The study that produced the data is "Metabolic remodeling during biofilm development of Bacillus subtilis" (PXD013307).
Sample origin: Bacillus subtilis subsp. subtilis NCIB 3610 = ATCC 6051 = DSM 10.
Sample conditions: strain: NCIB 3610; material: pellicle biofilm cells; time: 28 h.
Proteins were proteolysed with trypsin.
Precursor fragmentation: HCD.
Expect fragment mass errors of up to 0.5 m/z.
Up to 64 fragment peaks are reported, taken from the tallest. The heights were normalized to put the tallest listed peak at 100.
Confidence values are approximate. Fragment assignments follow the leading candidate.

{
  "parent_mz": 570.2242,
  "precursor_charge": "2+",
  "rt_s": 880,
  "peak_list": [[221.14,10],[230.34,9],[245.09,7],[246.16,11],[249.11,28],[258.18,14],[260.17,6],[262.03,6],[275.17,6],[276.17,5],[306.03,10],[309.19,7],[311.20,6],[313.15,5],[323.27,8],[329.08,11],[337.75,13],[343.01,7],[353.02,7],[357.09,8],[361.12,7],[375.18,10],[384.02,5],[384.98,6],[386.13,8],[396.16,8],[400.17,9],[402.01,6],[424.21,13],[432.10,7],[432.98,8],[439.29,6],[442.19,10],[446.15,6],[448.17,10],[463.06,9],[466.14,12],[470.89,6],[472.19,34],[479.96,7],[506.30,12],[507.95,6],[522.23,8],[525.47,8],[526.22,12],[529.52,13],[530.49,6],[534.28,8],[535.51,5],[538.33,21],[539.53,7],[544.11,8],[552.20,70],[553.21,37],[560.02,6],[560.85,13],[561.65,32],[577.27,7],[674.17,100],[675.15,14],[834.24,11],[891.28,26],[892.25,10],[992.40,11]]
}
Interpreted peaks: 246.16 [y2 +AR], 463.06 [y4 +GC[Carbamidomethyl]], 577.27 [y5 +N], 674.17 [y6 +P], 337.75 [y6²⁺], 834.24 [y7 +C[Carbamidomethyl]], 891.28 [y8 +G], 992.40 [y9 +T], 249.11 [b2 +M[Oxidation]T], 306.03 [b3 +G], 466.14 [b4 +C[Carbamidomethyl]], 448.17 [b4-H2O], 221.14 [a2], 561.65 [precursor-H2O²⁺], 675.15 [y6+i], 892.25 [y8+i]
Possible sequences:
1) M[Oxidation]TGC[Carbamidomethyl]PNGC[Carbamidomethyl]AR | near certain, 99%
Modifications: oxidation on M1, carbamidomethylation on C4 and carbamidomethylation on C8 | Formula: C41H70N16O16S3 | Theoretical neutral mass: 1138.4318 Da | Precursor error: +1.8 ppm | Share of listed intensity explained: 38% | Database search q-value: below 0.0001 | Species: Bacillus subtilis | Measured neutral mass: 1138.434 Da | Order not shown by the fragments: G7-C8, A9-R10